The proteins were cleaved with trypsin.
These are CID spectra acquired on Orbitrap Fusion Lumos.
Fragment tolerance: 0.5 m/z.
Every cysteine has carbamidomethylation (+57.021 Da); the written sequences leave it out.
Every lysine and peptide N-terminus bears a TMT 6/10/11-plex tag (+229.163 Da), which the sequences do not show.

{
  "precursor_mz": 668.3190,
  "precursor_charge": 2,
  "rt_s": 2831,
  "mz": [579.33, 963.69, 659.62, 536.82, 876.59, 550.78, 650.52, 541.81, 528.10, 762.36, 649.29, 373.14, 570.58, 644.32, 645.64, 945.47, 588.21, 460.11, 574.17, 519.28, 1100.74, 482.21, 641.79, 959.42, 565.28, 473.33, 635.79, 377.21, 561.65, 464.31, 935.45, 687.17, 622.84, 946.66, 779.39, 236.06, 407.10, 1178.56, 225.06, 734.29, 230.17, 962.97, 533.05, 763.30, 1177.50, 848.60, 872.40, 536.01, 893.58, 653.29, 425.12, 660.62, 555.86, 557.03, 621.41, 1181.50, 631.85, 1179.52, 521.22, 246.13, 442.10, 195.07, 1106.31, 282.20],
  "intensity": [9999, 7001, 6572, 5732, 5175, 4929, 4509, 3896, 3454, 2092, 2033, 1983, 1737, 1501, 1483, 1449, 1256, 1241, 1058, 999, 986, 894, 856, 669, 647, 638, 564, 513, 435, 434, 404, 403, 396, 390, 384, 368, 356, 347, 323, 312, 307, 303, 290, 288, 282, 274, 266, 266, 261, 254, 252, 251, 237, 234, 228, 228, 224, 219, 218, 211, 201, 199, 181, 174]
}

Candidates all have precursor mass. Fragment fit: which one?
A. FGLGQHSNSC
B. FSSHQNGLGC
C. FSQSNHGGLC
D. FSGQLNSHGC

FSGQLNSHGC, option D.

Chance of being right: 99%
Explained peaks:
236.06,y2
373.14,y3
377.21,b1
442.10,y4-H2O
460.11,y4
464.31,b2
521.22,b3
550.78,b8²⁺
574.17,y5
579.33,b9²⁺
621.41,a4
649.29,b4
659.62,precursor-H2O²⁺
687.17,y6
762.36,b5
763.30,b5+i
872.40,y8
876.59,b6
945.47,b7-H2O
946.66,b7-H2O+i
959.42,y9
963.69,b7
1100.74,b8